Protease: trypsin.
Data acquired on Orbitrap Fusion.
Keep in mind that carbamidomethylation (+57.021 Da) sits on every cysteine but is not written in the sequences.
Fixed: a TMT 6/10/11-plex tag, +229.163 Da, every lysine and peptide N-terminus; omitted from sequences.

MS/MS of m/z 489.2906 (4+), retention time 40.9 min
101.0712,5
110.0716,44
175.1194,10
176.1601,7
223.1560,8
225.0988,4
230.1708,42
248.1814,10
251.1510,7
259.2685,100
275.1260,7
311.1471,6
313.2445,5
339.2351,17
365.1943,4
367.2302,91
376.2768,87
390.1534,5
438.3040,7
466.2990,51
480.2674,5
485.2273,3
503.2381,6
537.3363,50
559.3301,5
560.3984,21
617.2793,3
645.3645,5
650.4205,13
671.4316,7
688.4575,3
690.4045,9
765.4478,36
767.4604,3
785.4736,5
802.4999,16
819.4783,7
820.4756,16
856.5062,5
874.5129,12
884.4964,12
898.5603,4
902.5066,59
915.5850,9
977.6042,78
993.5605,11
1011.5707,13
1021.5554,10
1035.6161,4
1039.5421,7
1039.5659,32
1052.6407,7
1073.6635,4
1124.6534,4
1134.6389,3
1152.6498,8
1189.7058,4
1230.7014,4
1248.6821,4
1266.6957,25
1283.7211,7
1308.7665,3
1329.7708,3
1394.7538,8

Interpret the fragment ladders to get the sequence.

The neutral mass of the precursor (m/z 489.2906, 4+) is 1953.133 Da.

We read the y series from the C-terminus, starting from water plus a proton (19.018):
y1 376.2768: +357.2590 = K(+229.16)
y3 560.3984: +184.1216 = a gap that may be A + L/I (this step gives no order)
y4 688.4575: +128.0591 = Q
y5 802.4999: +114.0424 = N
y6 915.5850: +113.0851 = L/I
y7 1052.6407: +137.0557 = H
y8 1189.7058: +137.0651 = H
Intact peptide (MH+) less the final y ion: 764.43 = a gap of unknown composition

b ladder (N-terminus first), start = proton (1.007):
b1 367.2302: +366.2229 = H with the terminal +229.16
b2 466.2990: +99.0688 = V
b3 537.3363: +71.0373 = A
b4 650.4205: +113.0842 = L/I
b5 765.4478: +115.0273 = tentatively D
b6 902.5066: +137.0588 = H
b7 1039.5659: +137.0593 = H
b8 1152.6498: +113.0839 = L/I
b9 1266.6957: +114.0459 = N
b10 1394.7538: +128.0581 = Q
Whole peptide (MH+, less water) minus the last b ion: 541.38 = a gap of unknown composition

Partial sequence: HVAL<gap 115.0273>HHLNQ<gap 184.1216>K. L = Leu or Ile.

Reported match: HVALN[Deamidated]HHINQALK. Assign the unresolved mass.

115.0273 = N[Deamidated] (calculated 115.027)
184.1216 = AL (calculated 184.121)
The whole peptide comes to 1953.131 Da, against 1953.133 measured.

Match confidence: 0.99
Fragment matches: y(1) at 376.28; y(3) at 560.40; y(4) at 688.46; y(5) at 802.50; y(6) at 915.59; y(7) at 1052.64; y(8) at 1189.71; b(1) at 367.23; b(2) at 466.30; b(3) at 537.34; b(4) at 650.42; b(5) at 765.45; b(6) at 902.51; b(7) at 1039.57; b(8) at 1152.65; b(9) at 1266.70; b(10) at 1394.75; y(4)-17 at 671.43; y(5)-17 at 785.47; y(6)-17 at 898.56; y(7)-17 at 1035.62; b(6)-18 at 884.50; b(7)-18 at 1021.56; b(8)-18 at 1134.64; b(9)-18 at 1248.68; a(1) at 339.24; a(2) at 438.30; a(6) at 874.51; a(7) at 1011.57; a(8) at 1124.65; int HI-28 at 223.16; int HI at 251.15; int HH at 275.13; int HIN at 365.19; int N[Deamidated]HH at 390.15; int LN[Deamidated]HH at 503.24; Imm-Q at 101.07; Imm-H at 110.07; tag ion at 230.17